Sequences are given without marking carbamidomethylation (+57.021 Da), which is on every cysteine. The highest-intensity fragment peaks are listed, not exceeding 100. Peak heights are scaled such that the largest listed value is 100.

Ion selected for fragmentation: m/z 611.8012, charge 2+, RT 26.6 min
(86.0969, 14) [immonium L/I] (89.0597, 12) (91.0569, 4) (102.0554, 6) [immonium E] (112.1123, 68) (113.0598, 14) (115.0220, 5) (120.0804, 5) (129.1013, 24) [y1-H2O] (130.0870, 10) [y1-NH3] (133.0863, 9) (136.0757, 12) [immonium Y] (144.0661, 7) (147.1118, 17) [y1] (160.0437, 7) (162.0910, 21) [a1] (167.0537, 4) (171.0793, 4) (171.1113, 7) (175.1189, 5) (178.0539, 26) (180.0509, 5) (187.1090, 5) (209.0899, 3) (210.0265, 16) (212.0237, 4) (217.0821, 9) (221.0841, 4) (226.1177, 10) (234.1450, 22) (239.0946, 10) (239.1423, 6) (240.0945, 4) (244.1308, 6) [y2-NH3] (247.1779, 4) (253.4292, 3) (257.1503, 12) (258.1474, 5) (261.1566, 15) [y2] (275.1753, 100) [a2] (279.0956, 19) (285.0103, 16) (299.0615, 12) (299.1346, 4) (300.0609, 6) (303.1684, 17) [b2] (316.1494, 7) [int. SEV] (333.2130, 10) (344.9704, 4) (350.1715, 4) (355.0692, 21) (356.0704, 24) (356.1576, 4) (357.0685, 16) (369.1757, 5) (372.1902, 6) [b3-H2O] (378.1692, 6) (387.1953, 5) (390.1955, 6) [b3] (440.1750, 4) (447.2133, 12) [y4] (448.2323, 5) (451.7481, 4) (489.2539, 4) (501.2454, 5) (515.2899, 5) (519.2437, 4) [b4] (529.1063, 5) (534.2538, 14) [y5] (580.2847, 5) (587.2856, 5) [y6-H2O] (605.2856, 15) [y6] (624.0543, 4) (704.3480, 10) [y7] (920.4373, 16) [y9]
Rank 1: [+26.0157]-YLSEVASGENK - high
Mods: an acetaldehyde adduct on the N-terminus
Monoisotopic mass: 1221.5877 Da
Species: Mus musculus
Precursor neutral mass: 1221.588 Da

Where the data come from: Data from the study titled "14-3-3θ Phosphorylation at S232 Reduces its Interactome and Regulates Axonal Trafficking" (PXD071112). The sample was prepared from Mus musculus. Experimental condition: material: cerebral cortex; genotype: Cre control; sex: male; time: 3 months of age; extract: anti-14-3-3θ immunoprecipitation. Digest: trypsin. Setup: LTQ Orbitrap Velos, HCD.